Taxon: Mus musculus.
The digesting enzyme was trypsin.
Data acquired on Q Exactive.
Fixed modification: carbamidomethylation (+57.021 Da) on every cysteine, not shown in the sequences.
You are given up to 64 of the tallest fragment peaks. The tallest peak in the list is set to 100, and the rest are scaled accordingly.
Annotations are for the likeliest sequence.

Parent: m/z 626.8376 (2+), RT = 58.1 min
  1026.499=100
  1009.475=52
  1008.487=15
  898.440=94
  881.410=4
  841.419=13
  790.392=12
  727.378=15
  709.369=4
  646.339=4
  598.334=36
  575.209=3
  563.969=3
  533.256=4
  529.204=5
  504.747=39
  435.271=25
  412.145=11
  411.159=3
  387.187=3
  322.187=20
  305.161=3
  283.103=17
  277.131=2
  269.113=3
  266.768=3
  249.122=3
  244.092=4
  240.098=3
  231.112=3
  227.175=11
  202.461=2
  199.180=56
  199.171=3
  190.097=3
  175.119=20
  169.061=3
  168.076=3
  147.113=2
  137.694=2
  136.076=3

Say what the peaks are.
mz,ion
136.076,Y immonium
175.119,y1
199.180,a2
227.175,b2
244.092,internal-NE
305.161,y2-17
322.187,y2
435.271,y3
504.747,y8-18^2
598.334,y4
709.369,y5-18
727.378,y5
841.419,y6
881.410,y7-17
898.440,y7
1008.487,y8-18
1009.475,y8-17
1026.499,y8

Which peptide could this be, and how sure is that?
  LIQGNEYLFR 99%

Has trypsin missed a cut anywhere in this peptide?
No missed sites.

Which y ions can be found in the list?
y1, y2, y3, y4, y5, y6, y7 and y8.

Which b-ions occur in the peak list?
b2.